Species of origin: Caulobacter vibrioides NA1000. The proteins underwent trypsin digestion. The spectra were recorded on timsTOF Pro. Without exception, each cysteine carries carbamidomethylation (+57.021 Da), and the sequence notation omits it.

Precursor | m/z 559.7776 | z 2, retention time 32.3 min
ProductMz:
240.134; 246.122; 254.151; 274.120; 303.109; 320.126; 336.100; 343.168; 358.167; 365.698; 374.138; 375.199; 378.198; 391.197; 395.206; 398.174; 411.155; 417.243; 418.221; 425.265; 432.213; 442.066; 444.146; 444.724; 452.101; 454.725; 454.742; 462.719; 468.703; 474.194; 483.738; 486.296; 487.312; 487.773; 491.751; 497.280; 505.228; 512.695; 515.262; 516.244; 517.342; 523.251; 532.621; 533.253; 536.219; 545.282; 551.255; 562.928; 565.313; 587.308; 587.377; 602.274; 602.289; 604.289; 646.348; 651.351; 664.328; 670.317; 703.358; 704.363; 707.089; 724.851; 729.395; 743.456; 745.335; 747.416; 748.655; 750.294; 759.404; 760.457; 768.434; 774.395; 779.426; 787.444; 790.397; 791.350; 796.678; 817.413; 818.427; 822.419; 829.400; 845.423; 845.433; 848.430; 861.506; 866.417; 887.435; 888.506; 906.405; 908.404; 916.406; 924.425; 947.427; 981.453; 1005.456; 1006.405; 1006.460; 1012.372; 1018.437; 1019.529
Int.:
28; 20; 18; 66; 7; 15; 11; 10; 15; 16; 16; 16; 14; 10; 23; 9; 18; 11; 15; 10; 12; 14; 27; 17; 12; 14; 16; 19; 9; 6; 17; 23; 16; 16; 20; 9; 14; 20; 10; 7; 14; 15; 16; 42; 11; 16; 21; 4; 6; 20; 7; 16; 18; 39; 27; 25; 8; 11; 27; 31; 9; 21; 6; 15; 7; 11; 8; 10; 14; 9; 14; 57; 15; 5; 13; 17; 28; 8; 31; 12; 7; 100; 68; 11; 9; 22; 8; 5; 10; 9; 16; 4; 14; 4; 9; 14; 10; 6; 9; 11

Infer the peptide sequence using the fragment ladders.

A neutral mass of 1117.541 Da follows from the precursor at m/z 559.7776 with charge 2+.

y series | from C-terminus | start H2O + H+ (19.018):
y ion 418.221: +399.203 = a stretch that the mass alone does not identify
y ion 533.253: +115.032 = D
y ion 604.289: +71.036 = A
y ion 703.358: +99.069 = V
y ion 774.395: +71.037 = A
y ion 845.423: +71.028 = A
y ion 1005.456: +160.033 = C(+57.02)
Whole peptide (MH+) minus the last y ion: 113.09 = L/I

The b series goes from the N-terminus, and its starting value is a proton (1.007):
b2 274.120: +273.113 = a gap that could be C(+57.02) + L/I, or S + W
b ion 515.262: +241.142 = a gap that could be L/I + Q

Combined: LCAAVAD[gap 399.203]. These steps give only the mass of each gap. Mass does not tell L from I, so L stands for either.

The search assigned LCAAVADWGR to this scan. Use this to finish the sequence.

399.203 = WGR (calculated 399.202)
Whole peptide: calculated 1117.534 Da, measured 1117.541.

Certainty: 99%
Ions assigned: 274.120 -> b2+, 343.168 -> y6-H2O++, 418.221 -> y3+, 515.262 -> b5+, 533.253 -> y4+, 551.255 -> parent-NH3++, 604.289 -> y5+, 703.358 -> y6+, 774.395 -> y7+, 845.423 -> y8+, 1005.456 -> y9+, 1006.460 -> y9+ M+1